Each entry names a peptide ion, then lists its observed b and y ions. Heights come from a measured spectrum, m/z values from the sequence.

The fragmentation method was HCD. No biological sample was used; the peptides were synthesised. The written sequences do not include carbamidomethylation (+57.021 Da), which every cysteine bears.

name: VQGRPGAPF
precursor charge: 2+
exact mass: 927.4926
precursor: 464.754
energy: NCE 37
Ion m/z, RelativeIntensity, annotation
166.086, 2, y1
228.134, 10, b2
263.139, 83, y2
333.688, 2, b7^2
334.176, 2, y3
441.257, 12, b4
488.250, 11, y5
538.310, 1, b5
595.331, 5, b6
644.352, 2, y6
666.368, 49, b7
701.373, 100, y7
829.432, 43, y8

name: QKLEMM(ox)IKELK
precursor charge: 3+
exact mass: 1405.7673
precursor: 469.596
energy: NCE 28
Ion m/z, RelativeIntensity, annotation
147.113, 32, y1
260.197, 73, y2
389.239, 18, y3
454.751, 41, y7^2
517.334, 18, y4
519.272, 32, y8^2
575.814, 100, y9^2
630.419, 14, y5
630.838, 14, b10^2
639.862, 14, y10^2
777.454, 5, y6
908.494, 9, y7

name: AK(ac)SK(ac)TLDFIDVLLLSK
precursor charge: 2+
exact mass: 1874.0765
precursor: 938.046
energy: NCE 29
Ion m/z, RelativeIntensity, annotation
147.113, 9, y1
234.145, 32, y2
242.150, 100, b2
329.182, 28, b3
347.229, 26, y3
460.313, 30, y4
499.287, 8, b4
573.397, 24, y5
600.335, 6, b5
602.316, 2, b10^2
651.851, 2, b11^2
672.465, 15, y6
713.419, 3, b6
787.492, 20, y7
828.446, 4, b7
900.576, 13, y8
902.527, 1, y15^2
975.515, 4, b8
1047.645, 20, y9
1162.672, 35, y10
1203.626, 4, b10
1275.756, 26, y11
1376.804, 33, y12
1415.778, 2, b12
1546.909, 6, y13
1633.941, 22, y14

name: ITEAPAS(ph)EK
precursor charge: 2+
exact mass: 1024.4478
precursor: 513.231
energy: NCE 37
Ion m/z, RelativeIntensity, annotation
147.113, 12, y1
215.139, 100, b2
276.155, 13, y2
306.125, 31, y5^2
344.182, 14, b3
415.219, 5, b4
443.154, 13, y3
514.191, 6, y4
611.244, 85, y5
682.281, 48, y6
811.323, 7, y7
912.371, 30, y8

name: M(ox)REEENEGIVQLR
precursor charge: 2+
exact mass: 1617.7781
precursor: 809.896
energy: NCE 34
Ion m/z, RelativeIntensity, annotation
175.119, 100, y1
288.203, 22, y2
304.144, 4, b2
416.262, 30, y3
433.186, 3, b3
467.682, 2, b7^2
496.193, 6, b8^2
515.330, 35, y4
552.735, 3, b9^2
562.229, 5, b4
628.414, 9, y5
685.436, 94, y6
691.272, 7, b5
736.379, 79, y12^2
805.315, 2, b6
814.478, 26, y7
928.521, 57, y8
934.357, 6, b7
991.379, 21, b8
1057.564, 51, y9
1104.463, 16, b9
1186.606, 37, y10
1203.531, 9, b10
1315.649, 55, y11
1331.590, 5, b11
1444.674, 2, b12

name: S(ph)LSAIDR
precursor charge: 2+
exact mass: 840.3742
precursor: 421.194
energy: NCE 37
Ion m/z, RelativeIntensity, annotation
175.119, 100, y1
281.090, 4, b2
290.146, 30, y2
403.230, 67, y3
474.267, 37, y4
561.299, 57, y5
674.383, 3, y6

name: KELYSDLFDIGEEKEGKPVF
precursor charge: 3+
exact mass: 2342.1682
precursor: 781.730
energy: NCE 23
Ion m/z, RelativeIntensity, annotation
362.207, 100, y3
371.229, 25, b3
534.292, 25, b4
616.830, 50, y11^2
849.435, 25, b7
905.449, 25, y16^2
991.491, 25, b17^2
1043.523, 25, y18^2
1111.531, 50, b9

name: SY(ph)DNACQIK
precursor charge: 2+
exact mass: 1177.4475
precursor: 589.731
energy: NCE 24
Ion m/z, RelativeIntensity, annotation
147.113, 33, y1
260.197, 20, y2
331.069, 74, b2
388.255, 15, y3
446.096, 30, b3
546.215, 4, y8^2
548.286, 48, y4
560.139, 16, b4
619.323, 34, y5
631.176, 26, b5
733.366, 35, y6
791.207, 4, b6
848.393, 100, y7
919.265, 8, b7
1032.349, 12, b8
1091.423, 9, y8